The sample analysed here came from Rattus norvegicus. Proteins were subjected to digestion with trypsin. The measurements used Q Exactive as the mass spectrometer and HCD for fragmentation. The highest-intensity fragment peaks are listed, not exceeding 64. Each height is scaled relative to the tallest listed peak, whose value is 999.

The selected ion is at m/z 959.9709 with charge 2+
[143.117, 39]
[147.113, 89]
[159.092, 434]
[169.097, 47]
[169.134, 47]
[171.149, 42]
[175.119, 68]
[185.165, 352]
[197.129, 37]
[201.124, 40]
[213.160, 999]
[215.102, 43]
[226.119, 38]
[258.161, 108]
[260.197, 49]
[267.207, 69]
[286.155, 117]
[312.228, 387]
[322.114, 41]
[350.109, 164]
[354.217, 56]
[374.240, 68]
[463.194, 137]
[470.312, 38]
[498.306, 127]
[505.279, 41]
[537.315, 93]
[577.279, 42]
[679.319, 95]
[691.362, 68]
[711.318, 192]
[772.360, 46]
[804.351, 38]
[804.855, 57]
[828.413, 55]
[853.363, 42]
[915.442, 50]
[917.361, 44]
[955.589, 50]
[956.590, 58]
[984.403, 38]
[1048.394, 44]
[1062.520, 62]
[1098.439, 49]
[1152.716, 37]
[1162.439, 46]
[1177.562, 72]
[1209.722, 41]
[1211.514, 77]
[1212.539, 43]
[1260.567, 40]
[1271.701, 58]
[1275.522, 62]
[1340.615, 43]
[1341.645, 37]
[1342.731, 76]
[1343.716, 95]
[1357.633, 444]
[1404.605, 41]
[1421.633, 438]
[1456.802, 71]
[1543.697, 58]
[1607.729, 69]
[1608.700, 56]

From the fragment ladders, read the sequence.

The neutral mass is 1917.927 Da for the 2+ precursor at m/z 959.9709.

Series: y; read from: C-terminus; start: water plus a proton (19.018):
y1 147.113: +128.095 = K
y2 260.197: +113.084 = L/I
y3 374.240: +114.043 = N
y4 505.279: +131.039 = M
y5 691.362: +186.083 = W
y6 828.413: +137.051 = H
y7 915.442: +87.029 = S
y8 1062.520: +147.078 = F
y9 1177.562: +115.042 = D
y11 1421.633: +244.071 = a gap that may be D + E, or M(+15.99) + P (this step gives no order)
y12 1607.729: +186.096 = W
The whole peptide (MH+) lies 311.21 above the last y ion, matching an unassigned stretch

b fragments, read from the N-terminus, starting with one proton (1.007):
b2 213.160: +212.153 = a gap that may be L/I + V (this step gives no order)
b3 312.228: +99.068 = V
b4 498.306: +186.078 = W

Result: [212.153]VW[244.071]DFSHWMNLK, incomplete where a mass is shown. L is written for L/I.

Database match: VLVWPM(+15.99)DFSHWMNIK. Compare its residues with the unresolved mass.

212.153 Da is VL, whose residues add up to 212.152.
244.071 Da is PM(+15.99), whose residues add up to 244.088.
Calculated mass 1917.927 Da; observed 1917.927 Da.

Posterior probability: 0.99
Matched peaks: 147.113 (y1) | 159.092 (W immonium) | 185.165 (a2) | 213.160 (b2) | 258.161 (int. VW-CO) | 260.197 (y2) | 286.155 (int. VW) | 312.228 (b3) | 374.240 (y3) | 470.312 (a4) | 498.306 (b4) | 505.279 (y4) | 679.319 (y11-CH4SO++) | 691.362 (y5) | 711.318 (y11++) | 772.360 (y12-CH4SO++) | 804.351 (y12++) | 804.855 (y12++ isotope) | 828.413 (y6) | 915.442 (y7) | 1062.520 (y8) | 1177.562 (y9) | 1357.633 (y11-CH4SO) | 1404.605 (y11-NH3) | 1421.633 (y11) | 1607.729 (y12)